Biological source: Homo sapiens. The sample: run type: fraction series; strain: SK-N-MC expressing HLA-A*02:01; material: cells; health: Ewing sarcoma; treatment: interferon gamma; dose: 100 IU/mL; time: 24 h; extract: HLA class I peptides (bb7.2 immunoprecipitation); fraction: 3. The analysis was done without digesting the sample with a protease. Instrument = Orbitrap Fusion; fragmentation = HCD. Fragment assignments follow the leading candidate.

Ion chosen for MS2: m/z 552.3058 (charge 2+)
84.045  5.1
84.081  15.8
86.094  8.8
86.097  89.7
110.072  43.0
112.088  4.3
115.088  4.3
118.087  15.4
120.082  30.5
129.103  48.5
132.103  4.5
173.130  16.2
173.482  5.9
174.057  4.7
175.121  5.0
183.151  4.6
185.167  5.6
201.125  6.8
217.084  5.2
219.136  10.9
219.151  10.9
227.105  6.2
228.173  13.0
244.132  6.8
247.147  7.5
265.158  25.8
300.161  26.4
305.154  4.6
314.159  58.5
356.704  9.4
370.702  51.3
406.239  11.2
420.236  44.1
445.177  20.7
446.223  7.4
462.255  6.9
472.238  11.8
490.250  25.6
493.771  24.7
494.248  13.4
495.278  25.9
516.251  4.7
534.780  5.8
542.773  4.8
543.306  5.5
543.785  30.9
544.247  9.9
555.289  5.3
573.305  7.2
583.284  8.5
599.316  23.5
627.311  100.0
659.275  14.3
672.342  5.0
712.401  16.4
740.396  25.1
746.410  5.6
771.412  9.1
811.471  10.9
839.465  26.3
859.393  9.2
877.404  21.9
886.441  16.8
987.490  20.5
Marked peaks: 118.087 y1 +V, 265.158 y2 +F, 490.250 b4, 627.311 b5 +H, 314.159 b5^2, 740.396 b6 +I, 370.702 b6^2, 839.465 b7 +V, 420.236 b7^2, 493.771 b8^2 +F, 247.147 y2-18, 472.238 b4-18, 305.154 b5-18^2, 462.255 a4, 599.316 a5, 712.401 a6, 811.471 a7, 543.306 parent-18^2, 86.097 immonium L/I, 110.072 immonium H, 112.088 immonium R-17, 120.082 immonium F
Best hit: RTMTHIVFV, probability 0.99
Elemental formula: C50H82N14O12S
Monoisotopic mass: 1102.5957 Da
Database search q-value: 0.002
Source protein: E3 SUMO-protein ligase ZNF451 (ZNF451, Q9Y4E5)
Residues: 883-891
Organism: Homo sapiens
Measured neutral mass: 1102.597 Da
Stretches of unproven order: R1-T4